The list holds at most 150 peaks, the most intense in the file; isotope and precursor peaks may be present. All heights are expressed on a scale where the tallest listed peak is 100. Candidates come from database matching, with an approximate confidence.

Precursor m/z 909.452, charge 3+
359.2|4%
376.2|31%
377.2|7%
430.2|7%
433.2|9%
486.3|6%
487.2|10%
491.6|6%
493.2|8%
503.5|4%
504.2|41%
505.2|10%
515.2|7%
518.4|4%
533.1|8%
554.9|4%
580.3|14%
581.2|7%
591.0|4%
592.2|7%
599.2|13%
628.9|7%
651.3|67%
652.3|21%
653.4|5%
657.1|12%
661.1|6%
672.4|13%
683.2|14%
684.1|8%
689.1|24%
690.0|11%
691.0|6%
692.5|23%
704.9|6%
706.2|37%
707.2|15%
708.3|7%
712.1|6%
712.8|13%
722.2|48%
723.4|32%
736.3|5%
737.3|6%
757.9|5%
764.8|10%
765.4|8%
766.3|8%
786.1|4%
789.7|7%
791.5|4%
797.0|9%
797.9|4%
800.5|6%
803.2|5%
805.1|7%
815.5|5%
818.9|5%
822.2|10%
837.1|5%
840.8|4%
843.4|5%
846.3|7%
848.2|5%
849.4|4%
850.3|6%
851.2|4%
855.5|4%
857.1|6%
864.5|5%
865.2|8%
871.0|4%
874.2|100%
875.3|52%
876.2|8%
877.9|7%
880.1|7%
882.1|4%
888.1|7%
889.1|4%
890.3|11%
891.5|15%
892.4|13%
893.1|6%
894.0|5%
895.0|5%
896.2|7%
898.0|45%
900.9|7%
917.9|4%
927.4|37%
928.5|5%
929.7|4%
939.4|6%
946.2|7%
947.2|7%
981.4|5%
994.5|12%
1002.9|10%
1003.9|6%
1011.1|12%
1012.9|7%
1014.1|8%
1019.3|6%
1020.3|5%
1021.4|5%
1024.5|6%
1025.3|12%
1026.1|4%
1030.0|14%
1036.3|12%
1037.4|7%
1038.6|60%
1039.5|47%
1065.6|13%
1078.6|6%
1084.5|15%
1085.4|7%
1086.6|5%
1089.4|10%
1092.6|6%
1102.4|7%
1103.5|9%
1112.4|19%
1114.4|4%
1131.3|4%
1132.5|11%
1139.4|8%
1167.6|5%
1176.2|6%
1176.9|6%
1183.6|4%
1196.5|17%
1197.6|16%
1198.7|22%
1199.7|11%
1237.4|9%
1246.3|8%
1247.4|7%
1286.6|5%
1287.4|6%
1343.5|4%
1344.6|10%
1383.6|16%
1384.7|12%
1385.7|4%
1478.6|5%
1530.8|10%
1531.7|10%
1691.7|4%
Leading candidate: [TMT6plex]-TC[Carbamidomethyl]TNPAPLNGGAFC[Carbamidomethyl]EGQAFQK[TMT6plex], probability 99%
Explained intensity: 46%
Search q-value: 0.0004
Taxon: Homo sapiens
Explained peaks: y1 (376.2) | y1 iso1 (377.2) | y2-NH3 (487.2) | y2 (504.2) | y2 iso1 (505.2) | b3 (592.2) | y3 (651.3) | y3 iso1 (652.3) | b11^2 (657.1) | y9^2 (672.4) | b12^2 (692.5) | b4 (706.2) | b4 iso1 (707.2) | y4 (722.2) | y11^2 (736.3) | y12^2 (764.8) | b13^2 (766.3) | y13^2 (822.2) | y5 (850.3) | y5 iso1 (851.2) | b6 (874.2) | b6 iso1 (875.3) | y15^2 (927.4) | b17^2 (1002.9) | y17^2 (1011.1) | b18^2 (1038.6) | b8 (1084.5) | b8 iso1 (1085.4) | b19^2 (1112.4) | y8 (1196.5) | y20^2 or b9 (1198.7) | y9 (1343.5) | b12 (1383.6) | b12 iso1 (1384.7) | b13 (1530.8) | b13 iso1 (1531.7)

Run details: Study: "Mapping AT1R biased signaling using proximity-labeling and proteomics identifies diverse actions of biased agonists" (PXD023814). Biological source: Homo sapiens. The sample: material: cells (streptavidin-enriched proximity-labeled proteins); genotype: doxycycline-inducible AT1R-APEX overexpression; extract: biotin-streptavidin enrichment; method: TMT multiplexed labeling, Orbitrap. The proteins had been digested by trypsin. Spectra were acquired by CID fragmentation. Expect fragment mass errors of up to 0.5 m/z.